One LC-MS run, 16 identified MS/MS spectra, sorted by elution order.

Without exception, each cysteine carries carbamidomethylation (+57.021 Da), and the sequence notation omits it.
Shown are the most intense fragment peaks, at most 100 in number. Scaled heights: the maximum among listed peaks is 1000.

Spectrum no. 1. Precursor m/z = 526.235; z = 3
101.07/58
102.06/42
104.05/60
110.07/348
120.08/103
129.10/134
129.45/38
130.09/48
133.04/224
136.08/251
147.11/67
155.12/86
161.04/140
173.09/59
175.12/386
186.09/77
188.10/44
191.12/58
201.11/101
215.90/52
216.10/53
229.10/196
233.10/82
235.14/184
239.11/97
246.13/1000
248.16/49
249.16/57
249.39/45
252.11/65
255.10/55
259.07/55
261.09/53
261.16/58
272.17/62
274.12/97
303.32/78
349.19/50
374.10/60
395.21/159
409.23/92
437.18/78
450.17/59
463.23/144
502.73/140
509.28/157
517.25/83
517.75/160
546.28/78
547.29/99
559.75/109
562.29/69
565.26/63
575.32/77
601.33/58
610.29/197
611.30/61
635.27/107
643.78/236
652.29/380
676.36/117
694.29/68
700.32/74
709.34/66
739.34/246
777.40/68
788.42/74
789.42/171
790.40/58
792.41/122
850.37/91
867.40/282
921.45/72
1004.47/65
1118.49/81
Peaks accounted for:
y1	175.12
y4	463.23
y5	610.29
y6	739.34
y7	867.40
y8	1004.47
y8²⁺	502.73
y9	1118.49
y9²⁺	559.75
y11²⁺	652.29
b2	274.12
y7-NH3	850.37
y11-NH3²⁺	643.78
y12-NH3²⁺	700.32
a1	133.04
a2	246.13
internal GQ	186.09
internal NH	252.11
Imm-Q	101.07
Imm-E	102.06
Imm-H	110.07
Imm-F	120.08
Peptide: CIGQNHQEFSSNR, firm

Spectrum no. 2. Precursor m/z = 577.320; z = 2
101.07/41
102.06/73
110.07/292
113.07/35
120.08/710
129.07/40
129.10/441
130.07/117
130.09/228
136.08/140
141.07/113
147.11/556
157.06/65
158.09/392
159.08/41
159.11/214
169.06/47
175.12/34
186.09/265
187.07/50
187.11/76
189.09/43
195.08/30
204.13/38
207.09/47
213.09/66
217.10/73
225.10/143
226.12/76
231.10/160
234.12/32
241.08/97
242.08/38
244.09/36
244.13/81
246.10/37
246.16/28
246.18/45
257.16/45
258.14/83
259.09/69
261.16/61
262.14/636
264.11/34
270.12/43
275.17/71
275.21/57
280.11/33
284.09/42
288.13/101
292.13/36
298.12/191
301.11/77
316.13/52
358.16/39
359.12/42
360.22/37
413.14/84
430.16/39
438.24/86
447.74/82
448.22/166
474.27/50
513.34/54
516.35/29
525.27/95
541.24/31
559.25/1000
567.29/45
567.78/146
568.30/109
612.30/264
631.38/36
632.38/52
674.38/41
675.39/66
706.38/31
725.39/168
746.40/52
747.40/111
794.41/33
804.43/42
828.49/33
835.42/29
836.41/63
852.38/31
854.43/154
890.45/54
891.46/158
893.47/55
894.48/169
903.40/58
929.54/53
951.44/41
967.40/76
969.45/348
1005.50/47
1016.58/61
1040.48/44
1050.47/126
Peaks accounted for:
y1	147.11
y2	204.13
y3	261.16
y4	360.22
y5	474.27
y9	828.49
y10	929.54
y11	1016.58
b2	225.10
b6	567.29
b8	794.41
y1-H2O	129.10
y1-NH3	130.09
y2-NH3	187.11
y3-NH3	244.13
b2-H2O	207.09
b9-H2O²⁺	438.24
Imm-H	110.07
Peptide: HSTGALINVGGK, firm
Probably co-isolated: NADELSSYQK [z=2] - b2 186.09, y2 275.17, b3 301.11, b4 430.16, y4 525.27, y5 612.30, y6 725.39, y7 854.43, y8 969.45

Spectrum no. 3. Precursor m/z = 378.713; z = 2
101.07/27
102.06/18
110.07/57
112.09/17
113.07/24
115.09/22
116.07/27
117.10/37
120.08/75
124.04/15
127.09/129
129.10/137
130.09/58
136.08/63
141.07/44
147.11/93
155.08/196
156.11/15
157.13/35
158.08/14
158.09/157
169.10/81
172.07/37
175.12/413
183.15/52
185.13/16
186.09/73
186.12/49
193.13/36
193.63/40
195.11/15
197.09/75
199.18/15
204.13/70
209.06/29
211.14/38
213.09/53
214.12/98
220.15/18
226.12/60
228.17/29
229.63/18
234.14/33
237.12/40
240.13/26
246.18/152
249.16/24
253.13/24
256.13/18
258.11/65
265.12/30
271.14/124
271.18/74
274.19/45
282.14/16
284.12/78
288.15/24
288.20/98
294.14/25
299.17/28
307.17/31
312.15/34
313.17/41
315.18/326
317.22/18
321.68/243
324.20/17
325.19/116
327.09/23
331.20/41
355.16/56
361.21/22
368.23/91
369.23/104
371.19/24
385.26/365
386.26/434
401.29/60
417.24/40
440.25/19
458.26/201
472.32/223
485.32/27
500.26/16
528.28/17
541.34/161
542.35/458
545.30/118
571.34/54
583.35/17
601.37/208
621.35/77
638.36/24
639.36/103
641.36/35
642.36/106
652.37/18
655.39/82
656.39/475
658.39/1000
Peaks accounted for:
y1	147.11
y2	246.18
y3	361.21
y4	458.26
y4²⁺	229.63
y5	571.34
b2	186.09
b3	299.17
y1-H2O	129.10
y1-NH3	130.09
y2-H2O	228.17
y4-H2O	440.25
b3-NH3	282.14
a2	158.09
a3	271.18
Peptide: NALPDVK, good
Probably co-isolated: VNGVPLR [z=2] - y1 175.12, b2 214.12, b3 271.14, y2 288.20, y3 385.26, y5 541.34, y6 655.39

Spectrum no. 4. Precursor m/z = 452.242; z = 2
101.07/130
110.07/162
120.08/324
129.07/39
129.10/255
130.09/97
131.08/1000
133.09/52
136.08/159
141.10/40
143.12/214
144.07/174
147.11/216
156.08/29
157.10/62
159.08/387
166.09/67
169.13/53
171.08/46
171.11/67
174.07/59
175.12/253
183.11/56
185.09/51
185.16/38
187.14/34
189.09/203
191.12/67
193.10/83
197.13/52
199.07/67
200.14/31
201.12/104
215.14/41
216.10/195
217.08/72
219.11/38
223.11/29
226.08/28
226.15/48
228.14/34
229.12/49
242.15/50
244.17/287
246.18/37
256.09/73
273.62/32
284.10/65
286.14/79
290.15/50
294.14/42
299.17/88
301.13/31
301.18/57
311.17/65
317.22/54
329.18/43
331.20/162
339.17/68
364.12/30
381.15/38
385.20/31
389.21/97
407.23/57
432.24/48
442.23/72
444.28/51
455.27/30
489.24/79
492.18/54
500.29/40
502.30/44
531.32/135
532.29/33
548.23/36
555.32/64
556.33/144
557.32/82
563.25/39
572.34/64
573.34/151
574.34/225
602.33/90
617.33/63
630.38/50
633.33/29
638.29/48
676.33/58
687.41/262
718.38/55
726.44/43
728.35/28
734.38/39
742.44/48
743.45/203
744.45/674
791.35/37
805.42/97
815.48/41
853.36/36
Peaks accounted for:
y1	147.11
y2	246.18
y3	317.22
y4	432.24
y5	531.32
y6	630.38
y7	687.41
b2	217.08
y1-H2O	129.10
y1-NH3	130.09
b2-H2O	199.07
b3-H2O	256.09
a2	189.09
Peptide: DTGVVDAVK, good

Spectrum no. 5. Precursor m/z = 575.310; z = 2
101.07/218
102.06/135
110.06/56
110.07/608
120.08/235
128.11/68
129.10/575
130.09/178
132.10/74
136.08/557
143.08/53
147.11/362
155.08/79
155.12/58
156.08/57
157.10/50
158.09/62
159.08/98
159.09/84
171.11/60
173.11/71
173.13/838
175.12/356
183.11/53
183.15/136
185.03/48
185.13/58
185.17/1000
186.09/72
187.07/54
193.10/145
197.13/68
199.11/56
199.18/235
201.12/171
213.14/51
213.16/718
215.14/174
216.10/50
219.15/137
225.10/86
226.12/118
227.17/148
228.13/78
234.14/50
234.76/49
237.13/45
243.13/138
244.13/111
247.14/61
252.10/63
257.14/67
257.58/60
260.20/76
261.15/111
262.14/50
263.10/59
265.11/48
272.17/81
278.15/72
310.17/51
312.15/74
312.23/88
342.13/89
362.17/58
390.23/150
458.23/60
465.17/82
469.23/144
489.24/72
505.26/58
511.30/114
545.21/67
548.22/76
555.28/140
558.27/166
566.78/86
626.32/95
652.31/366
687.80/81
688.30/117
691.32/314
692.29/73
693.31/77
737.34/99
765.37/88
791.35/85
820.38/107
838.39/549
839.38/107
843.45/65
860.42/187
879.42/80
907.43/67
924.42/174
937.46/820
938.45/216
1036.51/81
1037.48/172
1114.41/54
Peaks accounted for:
y1	147.11
y2	262.14
y3	390.23
y4	505.26
y6	691.32
y7	838.39
y8	937.46
y8²⁺	469.23
y9	1036.51
b2	213.16
b3	312.23
y1-H2O	129.10
y1-NH3	130.09
y2-H2O	244.13
y7-H2O	820.38
a2	185.17
internal VFD	362.17
Imm-F	120.08
Peptide: LVVFDADKDK, firm

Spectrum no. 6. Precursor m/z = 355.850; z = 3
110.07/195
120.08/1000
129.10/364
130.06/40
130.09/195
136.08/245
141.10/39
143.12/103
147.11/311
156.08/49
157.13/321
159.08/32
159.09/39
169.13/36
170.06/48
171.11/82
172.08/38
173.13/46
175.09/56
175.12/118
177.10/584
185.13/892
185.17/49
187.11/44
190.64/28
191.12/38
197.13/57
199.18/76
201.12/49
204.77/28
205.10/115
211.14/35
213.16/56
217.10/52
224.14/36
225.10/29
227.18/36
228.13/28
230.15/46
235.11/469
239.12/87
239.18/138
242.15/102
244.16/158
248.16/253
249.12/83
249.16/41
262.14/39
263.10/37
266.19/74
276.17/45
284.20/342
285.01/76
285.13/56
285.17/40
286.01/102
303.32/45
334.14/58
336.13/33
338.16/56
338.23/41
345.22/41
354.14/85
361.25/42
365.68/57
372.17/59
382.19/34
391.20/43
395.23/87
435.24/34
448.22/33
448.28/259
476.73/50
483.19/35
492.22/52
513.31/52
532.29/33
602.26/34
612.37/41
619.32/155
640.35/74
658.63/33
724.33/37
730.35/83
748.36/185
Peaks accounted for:
y1	147.11
y2	248.16
y3	395.23
y4	532.29
y5	619.32
y6	748.36
y7²⁺	448.22
y8²⁺	476.73
b2	171.11
y1-H2O	129.10
y1-NH3	130.09
y2-H2O	230.15
y6-H2O	730.35
y6-H2O²⁺	365.68
a2	143.12
internal GFE	334.14
internal ESH-H2O	336.13
internal ESH	354.14
internal SHF	372.17
Imm-H	110.07
Imm-F	120.08
Peptide: LGFESHFTK, firm

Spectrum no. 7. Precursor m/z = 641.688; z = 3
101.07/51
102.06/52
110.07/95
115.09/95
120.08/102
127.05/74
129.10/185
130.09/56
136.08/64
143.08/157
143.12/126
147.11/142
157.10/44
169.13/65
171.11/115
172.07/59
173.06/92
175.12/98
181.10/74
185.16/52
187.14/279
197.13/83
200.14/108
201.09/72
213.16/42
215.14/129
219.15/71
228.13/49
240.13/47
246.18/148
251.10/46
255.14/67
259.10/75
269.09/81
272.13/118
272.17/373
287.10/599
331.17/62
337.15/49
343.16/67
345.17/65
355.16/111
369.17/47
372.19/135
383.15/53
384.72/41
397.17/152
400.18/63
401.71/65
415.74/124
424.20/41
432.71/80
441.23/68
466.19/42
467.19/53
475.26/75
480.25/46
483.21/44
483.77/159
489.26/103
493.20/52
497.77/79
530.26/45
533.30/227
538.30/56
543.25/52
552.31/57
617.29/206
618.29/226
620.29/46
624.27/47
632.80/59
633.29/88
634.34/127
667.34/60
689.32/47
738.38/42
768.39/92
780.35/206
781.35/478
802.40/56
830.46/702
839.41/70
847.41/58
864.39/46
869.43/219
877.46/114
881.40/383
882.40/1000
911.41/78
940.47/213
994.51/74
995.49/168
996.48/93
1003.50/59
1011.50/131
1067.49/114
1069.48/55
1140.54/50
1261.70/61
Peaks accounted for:
y1	147.11
y5	533.30
y6	634.34
y8	830.46
y8²⁺	415.74
b4²⁺	228.13
b5	552.31
b8²⁺	441.23
b9²⁺	497.77
y1-H2O	129.10
y1-NH3	130.09
b2-H2O	181.10
b8-NH3²⁺	432.71
b9-NH3²⁺	489.26
b10-H2O²⁺	538.30
a2	171.11
Imm-Q	101.07
Peptide: TPQKPSQNLVPVTPSTTK, good

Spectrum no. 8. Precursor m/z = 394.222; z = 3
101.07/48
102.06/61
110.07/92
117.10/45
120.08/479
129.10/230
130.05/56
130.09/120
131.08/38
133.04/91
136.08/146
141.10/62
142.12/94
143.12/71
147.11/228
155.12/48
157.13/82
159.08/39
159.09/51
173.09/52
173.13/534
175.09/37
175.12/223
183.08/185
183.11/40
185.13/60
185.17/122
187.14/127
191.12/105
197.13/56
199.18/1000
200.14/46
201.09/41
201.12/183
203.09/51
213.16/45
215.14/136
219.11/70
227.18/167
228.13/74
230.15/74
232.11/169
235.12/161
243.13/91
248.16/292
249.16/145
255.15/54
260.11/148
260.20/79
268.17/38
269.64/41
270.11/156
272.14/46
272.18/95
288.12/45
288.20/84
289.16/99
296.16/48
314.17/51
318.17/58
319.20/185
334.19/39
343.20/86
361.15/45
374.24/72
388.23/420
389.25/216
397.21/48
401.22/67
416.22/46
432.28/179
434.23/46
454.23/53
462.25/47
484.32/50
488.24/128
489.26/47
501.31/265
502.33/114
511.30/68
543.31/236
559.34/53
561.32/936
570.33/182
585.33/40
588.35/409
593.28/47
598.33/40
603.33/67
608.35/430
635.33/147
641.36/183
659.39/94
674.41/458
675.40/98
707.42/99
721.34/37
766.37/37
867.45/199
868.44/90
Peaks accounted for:
y1	147.11
y3	374.24
y4	511.30
y5	608.35
y6	707.42
y7	867.45
y7²⁺	434.23
b2	215.14
y1-H2O	129.10
y1-NH3	130.09
b2-H2O	197.13
a2	187.14
Imm-Q	101.07
Imm-H	110.07
Imm-C(cam)	133.04
Peptide: ITVCVPHVQK, good

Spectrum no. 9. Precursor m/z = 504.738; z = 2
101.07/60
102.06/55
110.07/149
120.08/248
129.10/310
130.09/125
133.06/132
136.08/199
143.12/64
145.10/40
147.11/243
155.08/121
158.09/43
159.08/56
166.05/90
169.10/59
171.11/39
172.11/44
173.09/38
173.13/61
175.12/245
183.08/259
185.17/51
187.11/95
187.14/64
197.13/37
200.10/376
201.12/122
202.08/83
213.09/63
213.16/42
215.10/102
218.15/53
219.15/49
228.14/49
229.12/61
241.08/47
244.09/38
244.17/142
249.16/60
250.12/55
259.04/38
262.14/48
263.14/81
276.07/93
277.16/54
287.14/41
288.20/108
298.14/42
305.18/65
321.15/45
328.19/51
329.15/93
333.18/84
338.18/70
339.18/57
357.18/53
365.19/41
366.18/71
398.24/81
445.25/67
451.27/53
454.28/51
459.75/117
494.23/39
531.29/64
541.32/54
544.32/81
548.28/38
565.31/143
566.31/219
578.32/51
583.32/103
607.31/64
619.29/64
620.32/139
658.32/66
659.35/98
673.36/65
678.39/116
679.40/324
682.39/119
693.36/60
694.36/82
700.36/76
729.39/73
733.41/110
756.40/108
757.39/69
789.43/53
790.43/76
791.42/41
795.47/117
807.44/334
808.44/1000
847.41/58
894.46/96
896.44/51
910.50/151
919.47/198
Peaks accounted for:
y1	147.11
y3	305.18
y7	733.41
b2	276.07
y1-H2O	129.10
y1-NH3	130.09
y2-NH3	187.11
Peptide: DCLSLDTGK, good

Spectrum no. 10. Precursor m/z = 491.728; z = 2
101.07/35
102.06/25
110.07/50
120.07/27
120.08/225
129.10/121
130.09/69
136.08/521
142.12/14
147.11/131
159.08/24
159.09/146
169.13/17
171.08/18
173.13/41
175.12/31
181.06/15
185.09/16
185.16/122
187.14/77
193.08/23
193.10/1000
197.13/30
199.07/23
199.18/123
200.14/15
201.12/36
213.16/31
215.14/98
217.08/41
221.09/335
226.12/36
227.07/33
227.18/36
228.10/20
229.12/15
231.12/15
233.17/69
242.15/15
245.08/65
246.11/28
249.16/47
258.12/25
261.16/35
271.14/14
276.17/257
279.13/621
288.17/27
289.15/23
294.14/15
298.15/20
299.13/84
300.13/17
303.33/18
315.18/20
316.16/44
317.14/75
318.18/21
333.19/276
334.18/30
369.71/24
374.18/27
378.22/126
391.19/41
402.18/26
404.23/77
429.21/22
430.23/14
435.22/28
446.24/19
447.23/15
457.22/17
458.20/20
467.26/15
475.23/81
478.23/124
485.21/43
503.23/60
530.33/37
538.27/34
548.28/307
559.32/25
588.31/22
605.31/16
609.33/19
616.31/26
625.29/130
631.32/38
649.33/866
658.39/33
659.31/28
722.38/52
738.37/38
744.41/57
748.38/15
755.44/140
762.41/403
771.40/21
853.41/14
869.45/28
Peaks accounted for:
y1	175.12
y2	276.17
y3	391.19
y4	478.23
y5	625.29
y6	738.37
y7	853.41
b2	245.08
b2-H2O	227.07
a1	102.06
a2	217.08
Imm-F	120.08
Peptide: EDLFSDTR, good

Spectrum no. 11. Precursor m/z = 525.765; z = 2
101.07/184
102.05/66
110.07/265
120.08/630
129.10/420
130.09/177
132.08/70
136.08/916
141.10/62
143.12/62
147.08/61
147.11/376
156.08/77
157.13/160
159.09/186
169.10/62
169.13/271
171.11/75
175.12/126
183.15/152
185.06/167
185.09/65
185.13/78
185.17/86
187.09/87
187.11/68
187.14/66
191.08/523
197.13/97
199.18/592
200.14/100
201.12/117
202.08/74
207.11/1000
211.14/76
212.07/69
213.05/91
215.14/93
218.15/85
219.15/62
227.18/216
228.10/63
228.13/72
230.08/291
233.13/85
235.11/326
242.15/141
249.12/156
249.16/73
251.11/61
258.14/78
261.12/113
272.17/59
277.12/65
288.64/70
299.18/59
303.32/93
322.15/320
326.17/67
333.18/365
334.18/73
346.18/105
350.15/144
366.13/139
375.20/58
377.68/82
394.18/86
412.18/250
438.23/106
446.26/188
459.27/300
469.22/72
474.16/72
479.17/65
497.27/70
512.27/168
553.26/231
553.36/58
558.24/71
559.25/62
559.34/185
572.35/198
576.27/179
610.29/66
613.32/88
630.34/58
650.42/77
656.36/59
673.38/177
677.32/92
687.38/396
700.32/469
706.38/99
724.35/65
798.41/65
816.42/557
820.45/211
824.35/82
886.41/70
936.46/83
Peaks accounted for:
y1	175.12
y3	346.18
y4	459.27
y5	572.35
y6	687.38
y7	816.42
b2	235.11
b4	479.17
y7-H2O	798.41
a2	207.11
Imm-E	102.05
Imm-F	120.08
Peptide: SFEDIINGR, good
Probably co-isolated: DNFNLLGEK [z=2] - y1 147.11, b2 230.08, y3 333.18, y4 446.26, y5 559.34, y6 673.38, y7 820.45

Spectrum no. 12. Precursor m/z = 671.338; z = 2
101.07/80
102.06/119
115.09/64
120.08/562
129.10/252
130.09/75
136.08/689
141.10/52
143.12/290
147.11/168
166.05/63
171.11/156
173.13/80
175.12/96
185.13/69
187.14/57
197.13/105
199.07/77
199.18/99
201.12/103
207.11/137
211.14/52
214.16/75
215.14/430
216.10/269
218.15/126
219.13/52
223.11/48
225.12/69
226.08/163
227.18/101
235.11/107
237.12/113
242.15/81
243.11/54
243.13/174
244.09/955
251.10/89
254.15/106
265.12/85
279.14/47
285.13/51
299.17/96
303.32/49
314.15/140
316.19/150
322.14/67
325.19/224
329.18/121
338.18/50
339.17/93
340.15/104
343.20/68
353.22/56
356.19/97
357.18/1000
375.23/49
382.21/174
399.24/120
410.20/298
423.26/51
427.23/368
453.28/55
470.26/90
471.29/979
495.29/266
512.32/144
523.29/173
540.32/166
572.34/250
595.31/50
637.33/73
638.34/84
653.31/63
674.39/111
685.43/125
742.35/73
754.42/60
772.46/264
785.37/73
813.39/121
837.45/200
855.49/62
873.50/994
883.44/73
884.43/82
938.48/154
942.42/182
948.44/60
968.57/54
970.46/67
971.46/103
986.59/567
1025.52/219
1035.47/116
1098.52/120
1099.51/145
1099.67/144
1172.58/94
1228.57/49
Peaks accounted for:
y1	147.11
y3	423.26
y6	754.42
y7	883.44
y10	1228.57
b2	243.13
y1-H2O	129.10
y1-NH3	130.09
b2-H2O	225.12
a2	215.14
a3	316.19
Imm-E	102.06
Imm-Y	136.08
Peptide: LETDESMLLYK, good

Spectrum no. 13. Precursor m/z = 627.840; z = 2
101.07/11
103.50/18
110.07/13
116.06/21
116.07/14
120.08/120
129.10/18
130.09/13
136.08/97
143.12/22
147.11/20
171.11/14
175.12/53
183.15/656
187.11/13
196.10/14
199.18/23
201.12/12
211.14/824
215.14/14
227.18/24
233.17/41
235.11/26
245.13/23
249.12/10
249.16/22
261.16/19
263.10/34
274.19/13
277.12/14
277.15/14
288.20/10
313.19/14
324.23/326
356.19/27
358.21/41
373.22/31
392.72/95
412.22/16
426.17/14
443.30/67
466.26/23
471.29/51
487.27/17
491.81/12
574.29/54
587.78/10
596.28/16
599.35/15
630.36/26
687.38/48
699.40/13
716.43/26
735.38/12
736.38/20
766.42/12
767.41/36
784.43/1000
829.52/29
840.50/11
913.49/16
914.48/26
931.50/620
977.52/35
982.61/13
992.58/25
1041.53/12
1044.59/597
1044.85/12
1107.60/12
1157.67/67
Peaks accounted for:
y1	147.11
y6	716.43
y7	829.52
y8	992.58
y9	1107.60
b2	263.10
b3	426.17
y1-H2O	129.10
y1-NH3	130.09
y6-NH3	699.40
a2	235.11
Imm-Q	101.07
Imm-F	120.08
Imm-Y	136.08
Peptide: FDYLQNTILK, good

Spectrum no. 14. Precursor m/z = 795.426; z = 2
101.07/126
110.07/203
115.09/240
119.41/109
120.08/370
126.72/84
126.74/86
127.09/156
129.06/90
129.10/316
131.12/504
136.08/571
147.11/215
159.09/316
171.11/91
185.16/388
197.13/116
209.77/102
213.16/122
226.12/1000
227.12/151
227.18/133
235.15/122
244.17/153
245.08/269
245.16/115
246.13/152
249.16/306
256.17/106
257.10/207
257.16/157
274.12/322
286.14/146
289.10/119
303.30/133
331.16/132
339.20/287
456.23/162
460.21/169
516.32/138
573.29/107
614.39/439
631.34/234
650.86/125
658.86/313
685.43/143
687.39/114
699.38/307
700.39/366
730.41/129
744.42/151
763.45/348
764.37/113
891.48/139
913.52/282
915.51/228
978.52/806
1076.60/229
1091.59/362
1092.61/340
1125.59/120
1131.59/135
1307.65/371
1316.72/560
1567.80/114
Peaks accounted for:
y1	147.11
y4	516.32
y5	631.34
y6	744.42
y7	891.48
y8	978.52
y11	1316.72
y11²⁺	658.86
b2	274.12
y1-H2O	129.10
a2	246.13
internal PQI	339.20
Imm-Q	101.07
Imm-F	120.08
Peptide: LCPQISFLDQQLK, firm

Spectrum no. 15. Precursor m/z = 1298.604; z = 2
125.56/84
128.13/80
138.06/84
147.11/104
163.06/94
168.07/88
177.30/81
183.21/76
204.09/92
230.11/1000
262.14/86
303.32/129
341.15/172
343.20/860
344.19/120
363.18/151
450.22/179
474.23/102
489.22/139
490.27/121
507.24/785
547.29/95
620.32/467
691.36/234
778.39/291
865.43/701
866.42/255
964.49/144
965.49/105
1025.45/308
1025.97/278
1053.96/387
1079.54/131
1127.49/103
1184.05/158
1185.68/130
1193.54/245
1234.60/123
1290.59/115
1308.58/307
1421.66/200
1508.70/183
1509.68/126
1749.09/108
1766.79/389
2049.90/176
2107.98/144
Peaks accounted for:
y1	147.11
y2	262.14
y3	363.18
y4	450.22
y5	507.24
y6	620.32
y7	691.36
y8	778.39
y9	865.43
y10	964.49
y12	1193.54
y13	1308.58
y14	1421.66
y15	1508.70
y18	1766.79
y21	2049.90
y21²⁺	1025.45
y22²⁺	1053.96
y23²⁺	1127.49
y24²⁺	1184.05
b2	230.11
b3	343.20
b4	490.27
b5	547.29
y5-H2O	489.22
y13-H2O	1290.59
Peptide: TQLFGPADGSNSLDDNVSSALGSTDK, firm

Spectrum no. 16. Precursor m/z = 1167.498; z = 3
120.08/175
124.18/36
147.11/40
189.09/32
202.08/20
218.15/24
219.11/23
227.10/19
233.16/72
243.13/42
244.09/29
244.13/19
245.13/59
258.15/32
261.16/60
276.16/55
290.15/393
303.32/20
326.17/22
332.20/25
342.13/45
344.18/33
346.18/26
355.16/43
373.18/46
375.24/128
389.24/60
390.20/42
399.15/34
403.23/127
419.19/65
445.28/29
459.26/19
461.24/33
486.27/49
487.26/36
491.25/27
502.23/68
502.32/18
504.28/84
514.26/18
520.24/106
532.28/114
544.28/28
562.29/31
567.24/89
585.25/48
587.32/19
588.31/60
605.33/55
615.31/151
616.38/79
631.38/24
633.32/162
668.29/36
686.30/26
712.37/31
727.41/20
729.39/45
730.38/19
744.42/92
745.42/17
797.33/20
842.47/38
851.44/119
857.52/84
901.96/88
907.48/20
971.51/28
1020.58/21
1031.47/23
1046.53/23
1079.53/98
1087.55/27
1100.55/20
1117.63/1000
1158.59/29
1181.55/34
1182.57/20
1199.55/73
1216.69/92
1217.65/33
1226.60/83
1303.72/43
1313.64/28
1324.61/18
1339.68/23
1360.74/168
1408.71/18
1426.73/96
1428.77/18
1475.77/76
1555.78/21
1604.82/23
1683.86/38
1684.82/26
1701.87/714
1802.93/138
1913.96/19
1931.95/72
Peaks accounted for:
y1	147.11
y2	218.15
y4	445.28
y6	631.38
y8	907.48
y10	1079.53
y11	1226.60
y12	1339.68
y13	1426.73
y13-H2O	1408.71
Imm-F	120.08
Peptide: EVNENSYDEDM(+15.99)DDTTSNVSLFGDFESVNLAK, good

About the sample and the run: Proteins were digested with trypsin. Fragmentation = HCD.